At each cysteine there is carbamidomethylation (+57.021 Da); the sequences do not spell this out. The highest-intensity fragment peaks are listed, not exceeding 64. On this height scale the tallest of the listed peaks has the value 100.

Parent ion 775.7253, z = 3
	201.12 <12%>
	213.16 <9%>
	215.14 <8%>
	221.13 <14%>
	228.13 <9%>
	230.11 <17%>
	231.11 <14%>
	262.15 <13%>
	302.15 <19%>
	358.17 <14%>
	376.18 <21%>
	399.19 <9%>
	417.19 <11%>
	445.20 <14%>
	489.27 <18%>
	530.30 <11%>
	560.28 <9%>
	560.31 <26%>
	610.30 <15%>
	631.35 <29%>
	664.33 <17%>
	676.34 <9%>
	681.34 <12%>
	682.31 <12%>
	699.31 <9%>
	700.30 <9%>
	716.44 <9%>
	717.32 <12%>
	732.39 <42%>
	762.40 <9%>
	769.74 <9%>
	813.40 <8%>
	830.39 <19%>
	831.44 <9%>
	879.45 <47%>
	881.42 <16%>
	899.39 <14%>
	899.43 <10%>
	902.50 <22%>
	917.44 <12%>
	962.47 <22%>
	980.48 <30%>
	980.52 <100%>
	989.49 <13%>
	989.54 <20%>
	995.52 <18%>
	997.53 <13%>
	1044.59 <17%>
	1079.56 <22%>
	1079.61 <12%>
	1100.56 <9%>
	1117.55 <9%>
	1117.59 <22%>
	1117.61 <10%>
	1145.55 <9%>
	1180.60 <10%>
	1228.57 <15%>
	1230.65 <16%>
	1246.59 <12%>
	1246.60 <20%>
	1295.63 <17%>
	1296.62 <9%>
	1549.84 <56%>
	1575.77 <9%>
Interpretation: TQQSNGTLSLDTVTFTAALNDK (prob. 99%)
Modifications: none | Chemical formula: C98H161N27O38 | Precursor error: +1.9 ppm | Intensity explained: 47% | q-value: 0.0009 | Species: Pseudomonas syringae
Ions assigned:
y3: 376.18
y4: 489.27
y5: 560.31
y6: 631.35
y7: 732.39
y8: 879.45
y9: 980.52
y10: 1079.56
y11: 1180.60
y12: 1295.63
b2: 230.11
b3: 358.17
b4: 445.20
b7: 717.32
b8: 830.39
b9: 917.44
b11: 1145.55
b12: 1246.59
b7-H2O: 699.31
b9-H2O: 899.43
b12-H2O: 1228.57
b15-H2O: 1575.77
a11: 1117.55
internal LS: 201.12
internal TL: 215.14

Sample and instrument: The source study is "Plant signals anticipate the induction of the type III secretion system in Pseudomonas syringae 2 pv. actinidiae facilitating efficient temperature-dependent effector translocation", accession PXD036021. Sample source (organism): Pseudomonas syringae. Digestion: trypsin. Instrument of acquisition: TripleTOF 5600.